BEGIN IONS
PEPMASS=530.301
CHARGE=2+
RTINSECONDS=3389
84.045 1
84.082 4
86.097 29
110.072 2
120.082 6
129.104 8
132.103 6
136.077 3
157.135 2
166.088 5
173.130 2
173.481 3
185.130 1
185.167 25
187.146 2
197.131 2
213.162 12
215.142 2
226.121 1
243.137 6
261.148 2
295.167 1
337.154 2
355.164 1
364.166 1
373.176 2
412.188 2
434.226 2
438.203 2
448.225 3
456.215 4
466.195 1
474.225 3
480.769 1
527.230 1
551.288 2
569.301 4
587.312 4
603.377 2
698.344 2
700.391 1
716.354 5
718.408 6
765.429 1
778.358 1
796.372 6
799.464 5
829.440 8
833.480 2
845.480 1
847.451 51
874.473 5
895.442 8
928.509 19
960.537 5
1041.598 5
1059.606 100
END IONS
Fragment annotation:
84.045 immonium E-H2O
84.082 immonium K-NH3
86.097 immonium L/I
132.103 y1
185.167 a2
187.146 int(TI-CO)
197.131 int(TI-H2O)
213.162 b2
215.142 int(TI)
243.137 y2-H2O
261.148 y2
355.164 int(EDK-H2O)
373.176 int(EDK)
474.225 int(EDKT)
480.769 y8++
603.377 y5
700.391 y6-H2O
718.408 y6
799.464 b7
829.440 y7-H2O
847.451 y7
928.509 b8
960.537 y8
1059.606 p
Sequences that fit:
  VIEDKTIEL (0.95)
Chemical formula: C47H82N10O17; Bonds covered: 6 of 8; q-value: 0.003; From protein: F-box/WD repeat-containing protein 11 (FBXW11, Q9UKB1); Protein positions: 6-14; Observed mass: 1058.587 Da

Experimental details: organism=Homo sapiens. Conditions of this sample: run type: fraction series; strain: SK-N-MC expressing HLA-A*02:01; material: cells; health: Ewing sarcoma; treatment: untreated; extract: HLA class I peptides (bb7.2 immunoprecipitation); fraction: 10. Prep note: protease digestion skipped. The data come from Orbitrap Fusion.